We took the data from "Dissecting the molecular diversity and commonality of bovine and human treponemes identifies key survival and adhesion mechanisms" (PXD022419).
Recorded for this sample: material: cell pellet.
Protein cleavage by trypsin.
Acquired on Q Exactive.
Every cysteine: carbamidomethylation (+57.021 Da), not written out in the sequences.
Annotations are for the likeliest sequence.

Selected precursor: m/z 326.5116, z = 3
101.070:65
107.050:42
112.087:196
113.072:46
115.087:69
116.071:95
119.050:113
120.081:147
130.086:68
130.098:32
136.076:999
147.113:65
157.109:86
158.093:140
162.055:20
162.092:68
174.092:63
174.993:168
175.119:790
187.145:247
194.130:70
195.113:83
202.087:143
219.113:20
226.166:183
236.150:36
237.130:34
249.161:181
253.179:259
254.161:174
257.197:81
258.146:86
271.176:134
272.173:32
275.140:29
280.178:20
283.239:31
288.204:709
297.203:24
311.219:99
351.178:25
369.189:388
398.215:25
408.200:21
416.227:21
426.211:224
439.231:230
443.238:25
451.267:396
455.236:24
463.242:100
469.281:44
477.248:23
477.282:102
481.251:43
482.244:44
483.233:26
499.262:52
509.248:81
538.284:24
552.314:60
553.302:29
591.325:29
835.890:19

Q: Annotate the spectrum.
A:
y1 +R 175.119
y2 +I 288.204
y3 +Y 451.267
y4 +T 552.314
b2 +RP 254.161
b3 +D 369.189
b4 +G 426.211
y1-H2O 157.109
y1-NH3 158.093
y2-NH3 271.176
y5-H2O 591.325
b2-H2O 236.150
b3-H2O 351.178
b4-H2O 408.200
b5-H2O 509.248
a2 226.166
a4 398.215
imm(R-NH3) 112.087
imm(Y) 136.076

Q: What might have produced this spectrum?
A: RPDGTYIR
Confidence: very strong

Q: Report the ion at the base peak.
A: m/z 136.076 represents imm(Y), namely the immonium ion of tyrosine.

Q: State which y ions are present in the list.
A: y1, y2, y3 and y4.

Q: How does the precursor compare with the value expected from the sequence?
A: Theoretical m/z = 326.5103, thus error = +4.0 ppm.